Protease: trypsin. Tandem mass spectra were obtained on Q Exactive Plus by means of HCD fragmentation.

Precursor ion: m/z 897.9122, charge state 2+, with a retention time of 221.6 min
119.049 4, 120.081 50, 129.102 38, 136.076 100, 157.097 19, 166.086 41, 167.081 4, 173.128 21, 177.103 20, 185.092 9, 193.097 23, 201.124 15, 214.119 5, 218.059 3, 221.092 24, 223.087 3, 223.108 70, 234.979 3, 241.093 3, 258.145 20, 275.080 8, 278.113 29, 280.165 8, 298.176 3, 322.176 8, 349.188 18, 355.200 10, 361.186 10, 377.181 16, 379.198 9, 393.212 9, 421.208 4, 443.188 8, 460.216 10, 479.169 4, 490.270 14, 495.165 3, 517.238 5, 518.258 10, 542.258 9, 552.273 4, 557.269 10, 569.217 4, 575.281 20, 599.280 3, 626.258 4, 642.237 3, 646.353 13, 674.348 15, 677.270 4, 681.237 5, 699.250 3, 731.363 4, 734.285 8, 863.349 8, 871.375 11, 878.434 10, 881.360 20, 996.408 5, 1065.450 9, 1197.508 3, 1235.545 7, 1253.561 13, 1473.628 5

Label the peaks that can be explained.
  166.09 y1 +F
  223.11 y2 +G
  322.18 y3 +V
  379.20 y4 +G
  542.26 y5 +Y
  599.28 y6 +G
  201.12 b2 +SL
  258.15 b3 +G
  421.21 b4 +Y
  1253.56 b13
  361.19 y4-H2O
  878.43 y9-H2O
  460.22 b5-H2O
  517.24 b6-H2O
  677.27 b7-H2O
  734.29 b8-H2O
  881.36 b9-H2O
  1065.45 b11-H2O
  1235.55 b13-H2O
  173.13 a2
  393.21 a4
  129.10 GV-CO internal
  157.10 GV internal
  167.08 PS-H2O internal
  185.09 PS internal
  193.10 GY-CO internal
  214.12 GVG internal
  218.06 GC[Carbamidomethyl] internal
  221.09 GY internal
  275.08 GGC[Carbamidomethyl] internal
  278.11 GYG internal
  280.17 PSL-H2O internal
  298.18 PSL internal
  355.20 PSLG internal
  377.18 GYGV internal
  518.26 PSLGY internal
  575.28 PSLGYG internal
  120.08 Imm-F
  136.08 Imm-Y

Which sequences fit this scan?
SLGYGGC[Carbamidomethyl]GFPSLGYGVGF
Posterior probability: 99%

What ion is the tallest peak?
That peak, m/z 136.076, is Imm-Y: the immonium ion of tyrosine.

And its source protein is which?
Keratin-associated protein 13-1 (KRTAP13-1, Q8IUC0), residues 129 to 146.

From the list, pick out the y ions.
y1, y2, y3, y4, y5 and y6.

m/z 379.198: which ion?
At m/z 379.198 the ion is y4, which denotes the last 4 residues (GVGF), charge 1+.